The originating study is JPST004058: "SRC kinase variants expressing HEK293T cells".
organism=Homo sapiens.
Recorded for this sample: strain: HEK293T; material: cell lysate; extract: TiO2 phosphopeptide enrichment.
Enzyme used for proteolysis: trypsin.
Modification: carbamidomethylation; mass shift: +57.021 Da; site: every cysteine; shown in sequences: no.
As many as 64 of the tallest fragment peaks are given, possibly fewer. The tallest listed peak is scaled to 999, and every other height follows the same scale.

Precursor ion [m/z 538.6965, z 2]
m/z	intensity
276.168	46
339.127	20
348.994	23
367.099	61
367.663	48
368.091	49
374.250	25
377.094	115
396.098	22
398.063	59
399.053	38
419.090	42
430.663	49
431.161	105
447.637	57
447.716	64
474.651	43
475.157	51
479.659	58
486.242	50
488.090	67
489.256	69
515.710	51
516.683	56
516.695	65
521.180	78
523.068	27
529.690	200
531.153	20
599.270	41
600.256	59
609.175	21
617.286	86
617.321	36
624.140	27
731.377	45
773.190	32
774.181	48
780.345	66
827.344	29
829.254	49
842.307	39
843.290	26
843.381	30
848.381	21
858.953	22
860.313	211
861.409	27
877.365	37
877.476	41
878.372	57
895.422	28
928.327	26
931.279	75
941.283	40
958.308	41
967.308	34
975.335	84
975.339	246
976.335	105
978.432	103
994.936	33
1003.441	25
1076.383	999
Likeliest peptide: TDY(ph)Y(ph)ARK, probability 0.99
Elemental formula: C41H63N11O19P2
Theoretical neutral mass: 1075.3777 Da
Bonds covered: 5 of 6
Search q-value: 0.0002
Protein match: Large ribosomal subunit protein uL18 (RPL5, P46777)
Location: 28-34
Organism: Homo sapiens
Residues the ladder does not order: R6-K7
Ion assignments: 374.250 is y3, 617.286 is y4, 860.313 is y5, 430.663 is y5^2, 975.339 is y6, 774.181 is b5, 599.270 is y4-H2O, 600.256 is y4-NH3, 843.290 is y5-NH3, 958.308 is y6-NH3, 479.659 is y6-NH3^2, 529.690 is prec-H2O^2, 1076.383 is prec, 976.335 is y6+i